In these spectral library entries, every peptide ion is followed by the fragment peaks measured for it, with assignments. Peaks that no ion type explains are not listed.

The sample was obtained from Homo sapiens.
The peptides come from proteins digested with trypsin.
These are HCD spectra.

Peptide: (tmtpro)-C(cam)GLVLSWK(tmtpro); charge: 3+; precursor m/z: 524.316
635.351(10000) b3
451.321(6602) y1
734.419(5693) b4
522.268(5049) b2
159.091(3723) immonium W
724.432(2993) y3
607.357(2891) a3
637.402(2485) y2
310.691(1245) y2-NH3 2+
706.424(1180) y3-H2O
246.123(947) int SW-CO
465.247(912) b1
837.518(684) y4
305.215(652) whole tag
916.526(547) b6-H2O
847.503(488) b5
274.118(430) int SW
201.123(406) int LS
173.129(299) int LS-CO
819.505(282) y4-H2O
934.539(244) b6
Certainty: confident

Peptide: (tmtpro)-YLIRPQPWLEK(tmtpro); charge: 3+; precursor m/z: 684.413
581.363(10000) b2
833.520(9218) b4-NH3
451.320(8041) y1
976.580(7226) y5
580.363(7178) y2
468.278(6659) b1
693.447(6378) y3
305.215(4488) whole tag
800.961(3878) b10 2+
736.440(3143) b9 2+
1058.629(3127) b6-NH3
Certainty: confident